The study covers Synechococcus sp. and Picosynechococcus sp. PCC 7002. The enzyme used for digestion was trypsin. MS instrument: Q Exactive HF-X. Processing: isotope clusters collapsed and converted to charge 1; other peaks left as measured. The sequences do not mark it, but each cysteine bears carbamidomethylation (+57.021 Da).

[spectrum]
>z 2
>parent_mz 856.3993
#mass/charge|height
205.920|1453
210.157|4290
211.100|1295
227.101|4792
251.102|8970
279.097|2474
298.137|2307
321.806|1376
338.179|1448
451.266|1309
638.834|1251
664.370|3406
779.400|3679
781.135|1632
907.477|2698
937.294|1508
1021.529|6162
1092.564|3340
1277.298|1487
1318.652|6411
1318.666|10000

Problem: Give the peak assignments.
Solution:
- 338.179: y2
- 451.266: y3
- 664.370: y5
- 779.400: y6
- 907.477: y7
- 1021.529: y8
- 1092.564: y9
- 1318.666: y11
- 279.097: b2
- 251.102: a2
- 227.101: internal PE
- 298.137: internal PEA

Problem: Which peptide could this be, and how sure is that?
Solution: DYDPEANKDNVLYR
Confidence: secure, 99%

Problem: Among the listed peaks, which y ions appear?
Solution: y2, y3, y5, y6, y7, y8, y9 and y11.